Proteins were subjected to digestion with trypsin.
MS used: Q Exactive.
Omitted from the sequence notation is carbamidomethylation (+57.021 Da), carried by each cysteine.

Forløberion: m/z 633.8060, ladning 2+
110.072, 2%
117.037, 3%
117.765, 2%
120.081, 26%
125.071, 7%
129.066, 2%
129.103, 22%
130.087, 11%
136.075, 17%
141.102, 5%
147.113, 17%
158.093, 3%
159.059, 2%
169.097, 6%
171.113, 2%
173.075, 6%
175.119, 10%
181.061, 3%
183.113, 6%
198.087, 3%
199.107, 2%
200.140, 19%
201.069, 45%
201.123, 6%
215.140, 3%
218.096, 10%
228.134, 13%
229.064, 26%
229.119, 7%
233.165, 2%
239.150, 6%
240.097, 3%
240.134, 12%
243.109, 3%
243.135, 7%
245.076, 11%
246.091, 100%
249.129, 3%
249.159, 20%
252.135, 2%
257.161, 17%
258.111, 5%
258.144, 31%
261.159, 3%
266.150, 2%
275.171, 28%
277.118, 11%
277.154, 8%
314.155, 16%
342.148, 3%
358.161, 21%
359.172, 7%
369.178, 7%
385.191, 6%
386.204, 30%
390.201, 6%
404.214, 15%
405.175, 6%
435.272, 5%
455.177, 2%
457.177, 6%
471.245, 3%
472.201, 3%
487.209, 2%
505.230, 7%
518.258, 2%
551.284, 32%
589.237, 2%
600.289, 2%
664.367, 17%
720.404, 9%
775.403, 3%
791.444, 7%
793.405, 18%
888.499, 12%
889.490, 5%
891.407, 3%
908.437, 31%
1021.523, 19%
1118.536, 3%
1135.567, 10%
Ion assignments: 147.11 (y1 +K), 275.17 (y2 +Q), 404.21 (y3 +E), 551.28 (y4 +F), 664.37 (y5 +L), 793.41 (y6 +E), 908.44 (y7 +D), 1021.52 (y8 +L), 1135.57 (y9 +N), 246.09 (b2 +MN), 359.17 (b3 +L), 129.10 (y1-H2O), 130.09 (y1-NH3), 257.16 (y2-H2O), 258.14 (y2-NH3), 386.20 (y3-H2O), 775.40 (y6-H2O), 891.41 (y7-NH3), 1118.54 (y9-NH3), 229.06 (b2-NH3), 342.15 (b3-NH3), 457.18 (b4-NH3), 218.10 (a2), 200.14 (internal-NL-CO), 201.12 (internal-LD-CO), 215.14 (internal-EL-CO), 228.13 (internal-NL), 229.12 (internal-LD), 233.17 (internal-LF-CO), 240.10 (internal-EQ-H2O), 243.14 (internal-EL), 245.08 (internal-DE), 258.11 (internal-EQ), 261.16 (internal-LF), 277.12 (internal-FE), 358.16 (internal-LDE), 390.20 (internal-ELF), 405.18 (internal-FEQ), 471.25 (internal-LDEL), 472.20 (internal-NLDE), 505.23 (internal-DELF), 518.26 (internal-LFEQ), 120.08 (immonium F)
Suggested sequence: MNLDELFEQK 99%
Mods: none; Monoisotopic mass: 1265.5962 Da; Precursor mass error: +1.0 ppm; Matched intensity: 71%; Bonds covered: 9 of 9; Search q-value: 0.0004; Observed mass: 1265.597 Da; Order taken from the database: none